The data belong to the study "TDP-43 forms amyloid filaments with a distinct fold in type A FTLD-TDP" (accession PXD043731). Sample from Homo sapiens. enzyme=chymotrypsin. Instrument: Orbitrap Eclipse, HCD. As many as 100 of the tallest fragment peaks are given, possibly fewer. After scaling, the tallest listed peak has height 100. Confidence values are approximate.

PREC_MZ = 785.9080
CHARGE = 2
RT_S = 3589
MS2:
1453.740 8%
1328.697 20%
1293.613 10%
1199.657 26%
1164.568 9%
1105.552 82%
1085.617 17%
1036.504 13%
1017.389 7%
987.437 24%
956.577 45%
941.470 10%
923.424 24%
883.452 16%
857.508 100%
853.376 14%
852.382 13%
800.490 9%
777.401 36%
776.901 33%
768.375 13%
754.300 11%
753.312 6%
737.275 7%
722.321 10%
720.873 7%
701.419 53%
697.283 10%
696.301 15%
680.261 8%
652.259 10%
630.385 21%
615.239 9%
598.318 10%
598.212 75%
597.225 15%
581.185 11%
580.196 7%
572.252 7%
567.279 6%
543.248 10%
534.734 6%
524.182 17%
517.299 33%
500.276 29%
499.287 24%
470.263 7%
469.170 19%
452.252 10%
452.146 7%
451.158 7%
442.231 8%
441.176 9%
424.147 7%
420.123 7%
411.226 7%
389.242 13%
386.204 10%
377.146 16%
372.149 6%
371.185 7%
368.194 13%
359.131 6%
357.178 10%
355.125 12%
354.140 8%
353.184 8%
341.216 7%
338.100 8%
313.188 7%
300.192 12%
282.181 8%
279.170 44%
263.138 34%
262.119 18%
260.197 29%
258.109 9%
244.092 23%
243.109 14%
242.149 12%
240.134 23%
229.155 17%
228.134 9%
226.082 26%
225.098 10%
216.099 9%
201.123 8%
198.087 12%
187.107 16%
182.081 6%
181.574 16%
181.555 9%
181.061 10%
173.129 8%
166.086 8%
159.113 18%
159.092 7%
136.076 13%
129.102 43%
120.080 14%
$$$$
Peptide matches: {"QNENEVGVAIQEKL": 0.99}
PTMs: none
Formula: C66H111N19O25
Calculated monoisotopic mass: 1569.7999 Da
Matched intensity: 55%
Bonds covered: 11 of 13
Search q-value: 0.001
Source protein: Aldo-keto reductase family 1 member B1 (AKR1B1, P15121)
Residues: 50-63
Observed mass: 1569.801 Da
Assignments:
857.508: y8
598.212: b5-NH3
701.419: y6
956.577: y9
777.401: p-NH3^2
517.299: y4
776.901: p-H2O^2
500.276: y4-NH3
260.197: y2
1199.657: y11
226.082: b2-NH3
499.287: y4-H2O
923.424: b9-H2O
244.092: NE internal
630.385: y5
1328.697: y12
469.170: b4-NH3
1085.617: y10
696.301: b6-H2O
597.225: b5-H2O
853.376: b8-NH3
243.109: b2
389.242: y3
368.194: QEK-H2O internal
852.382: b8-H2O
1036.504: b10-H2O
242.149: IQ internal
355.125: b3-NH3
754.300: b7-NH3
225.098: b2-H2O
386.204: QEK internal
697.283: b6-NH3
1293.613: b12-H2O
615.239: b5
258.109: QE internal
216.099: NE-CO internal
1164.568: b11-H2O
800.490: y7
228.134: GVA internal
354.140: b3-H2O
442.231: AIQE internal
313.188: AIQ internal
341.216: GVAI internal
372.149: b3
753.312: b7-H2O